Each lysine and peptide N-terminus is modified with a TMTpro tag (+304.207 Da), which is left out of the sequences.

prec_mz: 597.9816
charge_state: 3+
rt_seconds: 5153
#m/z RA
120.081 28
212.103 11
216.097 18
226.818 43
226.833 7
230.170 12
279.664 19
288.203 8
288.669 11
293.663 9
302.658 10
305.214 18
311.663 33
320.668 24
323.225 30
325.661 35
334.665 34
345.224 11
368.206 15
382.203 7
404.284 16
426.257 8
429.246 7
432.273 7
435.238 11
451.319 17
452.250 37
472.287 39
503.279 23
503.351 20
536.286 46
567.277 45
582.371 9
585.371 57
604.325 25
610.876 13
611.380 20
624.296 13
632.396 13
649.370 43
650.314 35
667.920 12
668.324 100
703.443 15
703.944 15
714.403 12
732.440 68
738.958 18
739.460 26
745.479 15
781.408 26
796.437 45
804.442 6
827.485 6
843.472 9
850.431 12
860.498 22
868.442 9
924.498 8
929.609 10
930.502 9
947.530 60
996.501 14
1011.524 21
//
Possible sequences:
* M[Oxidation]DTISQFLTM[Oxidation]IR (prob. 99%)
Molecular formula: C71[13C]7H131N17[15N]2O24S2
Calculated mass: 1790.9231 Da
Backbone bonds with an ion: 10 of 11
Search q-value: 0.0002
Protein: Small ribosomal subunit protein uS8 (rpsH, Q6MJ26)
Location: 1-12
Order not fixed by the main ion series: I11-R12
Peak assignments: {"imm F": 120.081, "y2": 288.203, "cleaved tag": 305.214, "y3": 435.238, "b1": 452.250, "y4-CH4SO": 472.287, "b2-CH4SO": 503.279, "y4": 536.286, "b2": 567.277, "y5-CH4SO": 585.371, "y10-H2O++": 604.325, "y5": 649.370, "b3-H2O": 650.314, "b3": 668.324, "y6-CH4SO": 732.440, "b4": 781.408, "y6": 796.437, "b5-CH4SO": 804.442, "b5-H2O": 850.431, "y7-CH4SO": 860.498, "b5": 868.442, "y7": 924.498, "y8-CH4SO": 947.530, "b6": 996.501, "y8": 1011.524}

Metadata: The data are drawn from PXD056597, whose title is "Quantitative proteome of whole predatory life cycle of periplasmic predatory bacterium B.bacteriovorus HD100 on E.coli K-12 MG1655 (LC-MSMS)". The sample was taken from Bdellovibrio bacteriovorus HD100. Recorded for this sample: strain: HD100 and K-12 MG1655; material: cell pellet; genotype: wild type; medium: Ca/HEPES buffer. Enzyme: trypsin. Tandem mass spectra were obtained on Orbitrap Fusion Lumos.